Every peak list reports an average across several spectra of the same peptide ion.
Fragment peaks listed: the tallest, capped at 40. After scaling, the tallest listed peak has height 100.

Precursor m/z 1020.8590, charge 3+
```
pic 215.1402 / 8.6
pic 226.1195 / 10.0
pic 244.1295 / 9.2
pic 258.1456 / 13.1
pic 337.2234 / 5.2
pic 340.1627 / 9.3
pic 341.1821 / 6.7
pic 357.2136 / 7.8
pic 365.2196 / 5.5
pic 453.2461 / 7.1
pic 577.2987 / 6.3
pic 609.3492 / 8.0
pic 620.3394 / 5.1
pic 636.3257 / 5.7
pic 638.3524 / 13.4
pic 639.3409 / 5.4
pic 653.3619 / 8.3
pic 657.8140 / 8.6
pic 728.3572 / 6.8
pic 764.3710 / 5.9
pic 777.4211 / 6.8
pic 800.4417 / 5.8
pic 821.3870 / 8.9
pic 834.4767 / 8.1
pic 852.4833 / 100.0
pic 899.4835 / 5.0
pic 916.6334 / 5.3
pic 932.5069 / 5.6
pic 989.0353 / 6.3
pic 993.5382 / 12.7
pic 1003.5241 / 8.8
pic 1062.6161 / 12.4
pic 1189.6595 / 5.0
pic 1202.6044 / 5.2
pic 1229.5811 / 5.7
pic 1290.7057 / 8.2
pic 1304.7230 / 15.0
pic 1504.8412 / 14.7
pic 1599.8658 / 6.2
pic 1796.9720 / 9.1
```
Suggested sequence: SGIVVTTYEGQEPTPEDVLITDEVVNKK (0.60)
Explained peaks: y8+ (932.51), y16+ (1796.97), b3+ (258.15), b4+ (357.21)

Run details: The sample derives from Escherichia coli. Fragmentation | HCD.